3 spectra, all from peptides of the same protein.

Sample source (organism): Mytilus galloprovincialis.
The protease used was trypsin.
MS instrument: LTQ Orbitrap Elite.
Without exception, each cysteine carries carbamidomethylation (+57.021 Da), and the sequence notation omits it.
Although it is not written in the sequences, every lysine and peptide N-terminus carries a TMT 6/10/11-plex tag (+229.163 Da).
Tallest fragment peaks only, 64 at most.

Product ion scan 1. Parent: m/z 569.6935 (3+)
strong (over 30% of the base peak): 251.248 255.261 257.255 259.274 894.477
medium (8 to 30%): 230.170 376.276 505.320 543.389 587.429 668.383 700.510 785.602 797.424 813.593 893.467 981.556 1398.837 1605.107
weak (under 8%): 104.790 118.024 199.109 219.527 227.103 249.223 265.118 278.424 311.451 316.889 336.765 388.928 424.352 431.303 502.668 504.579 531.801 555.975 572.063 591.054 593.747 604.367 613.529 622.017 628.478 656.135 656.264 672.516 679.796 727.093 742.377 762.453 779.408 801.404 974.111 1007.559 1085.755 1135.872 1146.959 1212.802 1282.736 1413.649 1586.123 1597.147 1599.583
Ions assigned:
| m/z | ion |
|---|---|
| 376.276 | y1+ |
| 505.320 | y2+ |
| 668.383 | y3+ |
| 797.424 | y4+ |
| 894.477 | y5+ |
| 1007.559 | y6+ |
| 587.429 | b1+ |
| 700.510 | b2+ |
| 813.593 | b3+ |
| 779.408 | y4-H2O+ |
| 672.516 | a2+ |
| 785.602 | a3+ |
| 230.170 | cleaved tag |
Likeliest peptide: KLIPEYEK
Confidence in the match: 0.99
Other candidates: none

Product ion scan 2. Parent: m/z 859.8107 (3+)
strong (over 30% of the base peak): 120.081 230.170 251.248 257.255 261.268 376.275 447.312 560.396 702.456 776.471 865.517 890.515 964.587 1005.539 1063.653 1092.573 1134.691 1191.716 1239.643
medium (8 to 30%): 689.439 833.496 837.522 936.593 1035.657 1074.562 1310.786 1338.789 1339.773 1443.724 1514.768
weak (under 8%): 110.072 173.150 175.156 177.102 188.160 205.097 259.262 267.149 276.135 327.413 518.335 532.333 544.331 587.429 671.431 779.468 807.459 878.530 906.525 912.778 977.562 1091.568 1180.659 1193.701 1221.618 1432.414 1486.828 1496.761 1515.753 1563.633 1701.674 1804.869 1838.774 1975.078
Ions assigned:
| m/z | ion |
|---|---|
| 376.275 | y1+ |
| 447.312 | y2+ |
| 560.396 | y3+ |
| 689.439 | y4+ |
| 776.471 | y5+ |
| 833.496 | y6+ |
| 890.515 | y7+ |
| 1005.539 | y8+ |
| 1092.573 | y9+ |
| 1239.643 | y10+ |
| 1443.724 | y12+ |
| 1514.768 | y13+ |
| 587.429 | b1+ |
| 702.456 | b2+ |
| 865.517 | b3+ |
| 964.587 | b4+ |
| 1063.653 | b5+ |
| 532.333 | b5++ |
| 1134.691 | b6+ |
| 1191.716 | b7+ |
| 1338.789 | b8+ |
| 671.431 | y4-H2O+ |
| 1074.562 | y9-H2O+ |
| 1496.761 | y13-H2O+ |
| 837.522 | a3+ |
| 936.593 | a4+ |
| 1035.657 | a5+ |
| 1310.786 | a8+ |
| 177.102 | internal GF-CO |
| 205.097 | internal GF |
| 276.135 | internal AGF |
| 120.081 | F immonium |
| 230.170 | cleaved tag |
Likeliest peptide: KDYVVAGFFSDGGSELAK
Confidence in the match: 0.99
Other candidates: none

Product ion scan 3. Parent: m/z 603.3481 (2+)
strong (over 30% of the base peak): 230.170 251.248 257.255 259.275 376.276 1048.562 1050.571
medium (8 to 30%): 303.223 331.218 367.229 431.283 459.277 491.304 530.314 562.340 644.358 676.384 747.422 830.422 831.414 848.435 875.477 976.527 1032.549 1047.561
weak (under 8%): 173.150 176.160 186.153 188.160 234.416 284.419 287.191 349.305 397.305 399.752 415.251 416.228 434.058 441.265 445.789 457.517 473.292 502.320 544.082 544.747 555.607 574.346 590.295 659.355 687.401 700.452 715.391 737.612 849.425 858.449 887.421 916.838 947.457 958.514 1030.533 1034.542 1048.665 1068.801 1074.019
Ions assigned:
| m/z | ion |
|---|---|
| 376.276 | y1+ |
| 491.304 | y2+ |
| 562.340 | y3+ |
| 676.384 | y4+ |
| 747.422 | y5+ |
| 875.477 | y6+ |
| 331.218 | b1+ |
| 459.277 | b2+ |
| 530.314 | b3+ |
| 644.358 | b4+ |
| 715.391 | b5+ |
| 830.422 | b6+ |
| 473.292 | y2-H2O+ |
| 659.355 | y4-NH3+ |
| 858.449 | y6-NH3+ |
| 441.265 | b2-H2O+ |
| 303.223 | a1+ |
| 431.283 | a2+ |
| 502.320 | a3+ |
| 687.401 | a5+ |
| 230.170 | cleaved tag |
Likeliest peptide: TQANADK
Confidence in the match: 0.99
Other candidates: none

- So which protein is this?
  Protein disulfide-isomerase (MGAL_10B041861, A0A8B6G1S8).

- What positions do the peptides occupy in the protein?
  KLIPEYEK (51-58), KDYVVAGFFSDGGSELAK (144-161), TQANADK (238-244).

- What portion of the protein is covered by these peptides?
  Sequence coverage is 7% (33 of 492 residues).